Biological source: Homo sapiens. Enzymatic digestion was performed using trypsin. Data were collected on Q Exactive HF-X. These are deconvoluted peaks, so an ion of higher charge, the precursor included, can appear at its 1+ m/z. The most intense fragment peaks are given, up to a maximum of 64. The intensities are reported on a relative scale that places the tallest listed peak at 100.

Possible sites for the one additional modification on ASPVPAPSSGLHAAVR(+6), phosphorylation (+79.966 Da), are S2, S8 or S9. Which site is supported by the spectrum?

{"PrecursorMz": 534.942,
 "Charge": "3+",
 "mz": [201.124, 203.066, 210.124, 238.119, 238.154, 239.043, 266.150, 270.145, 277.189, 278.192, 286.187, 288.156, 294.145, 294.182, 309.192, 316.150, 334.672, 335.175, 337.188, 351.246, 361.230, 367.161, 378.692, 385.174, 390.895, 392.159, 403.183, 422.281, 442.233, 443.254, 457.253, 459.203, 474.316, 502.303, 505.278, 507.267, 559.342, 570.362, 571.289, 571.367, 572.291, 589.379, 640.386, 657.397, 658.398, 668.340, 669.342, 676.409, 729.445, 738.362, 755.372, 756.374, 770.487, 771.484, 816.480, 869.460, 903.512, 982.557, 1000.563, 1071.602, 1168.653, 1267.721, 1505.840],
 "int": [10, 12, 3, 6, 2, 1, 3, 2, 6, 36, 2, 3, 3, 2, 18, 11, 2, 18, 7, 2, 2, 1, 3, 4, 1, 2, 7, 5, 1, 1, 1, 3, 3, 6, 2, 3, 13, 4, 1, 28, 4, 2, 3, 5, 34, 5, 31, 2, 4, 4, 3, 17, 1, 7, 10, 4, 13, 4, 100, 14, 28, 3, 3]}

The modification lies on S2, hence AS(ph)PVPAPSSGLHAAVR(+6). A modification at S2 accounts for y10 at 1000.563, y11 at 1071.602 and y12 at 1168.653, whereas one at S8 does not. The assignment to S2 agrees with y10 at 1000.563, y11 at 1071.602 and y12 at 1168.653, while the assignment to S9 does not.

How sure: confident
Fragment assignments: b3-H3PO4 238.119, b2 239.043, int. PAP 266.150, int. PVP 294.182, b4-H3PO4 337.188, y3 351.246, y4 422.281, int. PSSGL 442.233, y9-H2O^2 443.254, b6-H3PO4 505.278, y5 559.342, y7 729.445, y8 816.480, y9 903.512, y10-H2O 982.557, y10 1000.563, y11 1071.602, y12 1168.653, y13 1267.721